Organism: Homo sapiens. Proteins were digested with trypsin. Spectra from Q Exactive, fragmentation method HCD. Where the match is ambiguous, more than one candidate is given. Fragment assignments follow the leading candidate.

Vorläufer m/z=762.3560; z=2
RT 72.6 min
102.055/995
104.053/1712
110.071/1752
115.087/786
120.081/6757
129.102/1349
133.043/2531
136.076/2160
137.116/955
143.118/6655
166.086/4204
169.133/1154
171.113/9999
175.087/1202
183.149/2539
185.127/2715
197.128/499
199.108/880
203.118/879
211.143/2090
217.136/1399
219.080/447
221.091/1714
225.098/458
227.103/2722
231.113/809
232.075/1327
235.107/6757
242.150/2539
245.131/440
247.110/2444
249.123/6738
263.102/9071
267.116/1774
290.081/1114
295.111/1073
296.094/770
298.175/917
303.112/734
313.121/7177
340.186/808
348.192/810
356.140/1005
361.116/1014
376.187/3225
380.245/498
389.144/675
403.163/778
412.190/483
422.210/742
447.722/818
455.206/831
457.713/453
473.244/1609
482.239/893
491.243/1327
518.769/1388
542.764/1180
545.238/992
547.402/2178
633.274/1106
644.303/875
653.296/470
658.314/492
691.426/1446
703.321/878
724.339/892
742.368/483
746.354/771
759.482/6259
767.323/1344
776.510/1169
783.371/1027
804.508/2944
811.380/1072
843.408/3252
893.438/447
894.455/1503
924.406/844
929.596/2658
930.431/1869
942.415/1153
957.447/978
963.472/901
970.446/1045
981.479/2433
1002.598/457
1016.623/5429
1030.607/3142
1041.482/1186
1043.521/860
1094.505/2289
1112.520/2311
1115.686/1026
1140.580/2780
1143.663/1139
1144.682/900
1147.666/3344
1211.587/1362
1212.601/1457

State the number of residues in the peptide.
Number of residues: 13.

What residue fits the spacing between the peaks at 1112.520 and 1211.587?
The observed gap, 99.067, agrees with the residue mass of valine (V), 99.068.

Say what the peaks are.
y1 +F 166.086, y2 +M(+15.99) 313.121, y3 +V 412.190, y6 +HSM 767.323, b2 +VA 171.113, b3 +A 242.150, b6 +C(+57.02)EL 644.303, b8 +LH 894.455, b8^2 447.722, b9 +S 981.479, b9^2 491.243, b10 +M 1112.520, b11 +V 1211.587, y2-CH4SO 249.123, y2-H2O 295.111, y3-CH4SO 348.192, y6-CH4SO 703.321, b9-H2O 963.472, b9-H2O^2 482.239, b10-H2O 1094.505, a2 143.118, int(AAC(+57.02)) 303.112, int(HSM) 356.140, int(AC(+57.02)E) 361.116, int(C(+57.02)EL) 403.163, int(HSMV) 455.206, Imm-E 102.055, Imm-M 104.053, Imm-H 110.071, Imm-F 120.081, Imm-C(cam) 133.043

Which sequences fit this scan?
VAAC(+57.02)ELLHSMVM(+15.99)F
Match confidence: 99%

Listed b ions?
b2, b3, b6, b8, b9, b10 and b11.

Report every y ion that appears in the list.
y1, y2, y3 and y6.